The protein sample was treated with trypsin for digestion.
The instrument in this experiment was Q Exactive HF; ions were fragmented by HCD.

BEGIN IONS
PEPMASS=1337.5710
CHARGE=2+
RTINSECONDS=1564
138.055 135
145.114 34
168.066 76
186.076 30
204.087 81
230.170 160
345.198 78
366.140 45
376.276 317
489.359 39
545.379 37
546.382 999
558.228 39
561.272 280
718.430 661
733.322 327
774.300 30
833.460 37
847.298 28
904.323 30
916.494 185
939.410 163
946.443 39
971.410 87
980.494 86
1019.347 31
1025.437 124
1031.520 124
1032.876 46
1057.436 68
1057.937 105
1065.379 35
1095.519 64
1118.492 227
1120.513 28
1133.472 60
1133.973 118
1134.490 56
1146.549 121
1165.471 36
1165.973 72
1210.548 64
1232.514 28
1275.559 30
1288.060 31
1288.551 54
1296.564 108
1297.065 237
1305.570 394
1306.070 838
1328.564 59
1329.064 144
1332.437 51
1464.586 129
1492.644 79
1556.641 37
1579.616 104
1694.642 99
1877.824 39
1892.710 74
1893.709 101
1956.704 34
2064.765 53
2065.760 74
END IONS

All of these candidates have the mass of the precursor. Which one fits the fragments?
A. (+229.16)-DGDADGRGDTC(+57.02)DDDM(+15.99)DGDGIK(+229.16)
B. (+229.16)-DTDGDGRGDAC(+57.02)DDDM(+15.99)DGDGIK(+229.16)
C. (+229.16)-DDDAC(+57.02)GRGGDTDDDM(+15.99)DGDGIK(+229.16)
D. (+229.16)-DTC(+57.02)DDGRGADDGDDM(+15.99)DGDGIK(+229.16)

B, which is (+229.16)-DTDGDGRGDAC(+57.02)DDDM(+15.99)DGDGIK(+229.16).

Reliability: almost certain
Peaks accounted for: {"cleaved tag": 230.170, "b1": 345.198, "y1": 376.276, "y2": 489.359, "y3": 546.382, "b3": 561.272, "y5": 718.430, "b5": 733.322, "y6": 833.460, "y7-CH4SO": 916.494, "y16-CH4SO++": 939.410, "b7": 946.443, "y16++": 971.410, "y7": 980.494, "y18-CH4SO++": 1025.437, "y8-CH4SO": 1031.520, "y18++": 1057.436, "y18++ 13C": 1057.937, "y8": 1095.519, "b9": 1118.492, "y20-CH4SO++": 1133.472, "y20-CH4SO++ 13C": 1133.973, "y9-CH4SO": 1146.549, "y20++": 1165.471, "y20++ 13C": 1165.973, "y9": 1210.548, "precursor-CH4SO++": 1305.570, "precursor-CH4SO++ 13C": 1306.070, "precursor-H2O++": 1328.564, "precursor-NH3++": 1329.064, "b12": 1464.586, "y12-CH4SO": 1492.644, "y12": 1556.641, "b13": 1579.616, "b14": 1694.642, "y16-CH4SO": 1877.824, "b16-CH4SO": 1892.710, "b16-CH4SO 13C": 1893.709, "b16": 1956.704, "b18-CH4SO": 2064.765, "b18-CH4SO 13C": 2065.760}